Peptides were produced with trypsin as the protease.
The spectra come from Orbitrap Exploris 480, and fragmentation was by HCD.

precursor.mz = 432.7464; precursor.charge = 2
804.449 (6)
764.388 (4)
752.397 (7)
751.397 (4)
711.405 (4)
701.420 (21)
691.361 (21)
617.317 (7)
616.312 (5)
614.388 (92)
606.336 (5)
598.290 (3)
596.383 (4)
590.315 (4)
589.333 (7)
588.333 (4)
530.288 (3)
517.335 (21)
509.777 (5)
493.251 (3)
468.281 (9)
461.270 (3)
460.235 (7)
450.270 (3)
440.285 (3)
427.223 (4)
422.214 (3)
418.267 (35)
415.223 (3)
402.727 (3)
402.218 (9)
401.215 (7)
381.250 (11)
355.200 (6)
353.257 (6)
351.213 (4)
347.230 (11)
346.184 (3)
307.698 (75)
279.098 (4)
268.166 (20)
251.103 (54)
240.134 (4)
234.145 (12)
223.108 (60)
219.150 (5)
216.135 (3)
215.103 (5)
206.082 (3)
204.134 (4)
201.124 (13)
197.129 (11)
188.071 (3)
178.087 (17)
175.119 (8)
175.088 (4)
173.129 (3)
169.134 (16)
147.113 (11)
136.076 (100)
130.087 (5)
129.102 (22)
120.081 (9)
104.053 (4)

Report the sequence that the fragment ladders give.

At charge 2+, a precursor m/z of 432.7464 gives a neutral mass of 863.478 Da.

The y series goes from the C-terminus, and its starting value is water plus a proton (19.018):
y1 147.113: +128.095 = K
y2 234.145: +87.032 = S
y3 347.230: +113.085 = L/I
y4 418.267: +71.037 = A
y5 517.335: +99.068 = V
y6 614.388: +97.053 = P
y7 701.420: +87.032 = S
Mass difference, last y ion to MH+: 163.07 = Y

For the matched peptide, YSPVALSK, the calculated mass is 863.475 Da. The masses do not tell L from I, so that choice is not read from the ladders.

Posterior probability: 99%
Fragment ions: 136.076 (Y immonium), 614.388 (y(6)), 307.698 (y(6)++), 223.108 (a(2)), 251.103 (b(2)), 418.267 (y(4)), 129.102 (y(1)-H2O), 701.420 (y(7)), 517.335 (y(5)), 268.166 (PVA internal), 169.134 (PV-CO internal), 201.124 (y(4)-NH3++), 234.145 (y(2)), 347.230 (y(3)), 381.250 (PVAL internal), 147.113 (y(1)), 197.129 (PV internal), 468.281 (PVALS internal), 355.200 (SPVA internal), 130.087 (y(1)-NH3), 351.213 (y(7)++), 596.383 (y(6)-H2O), 216.135 (y(2)-H2O)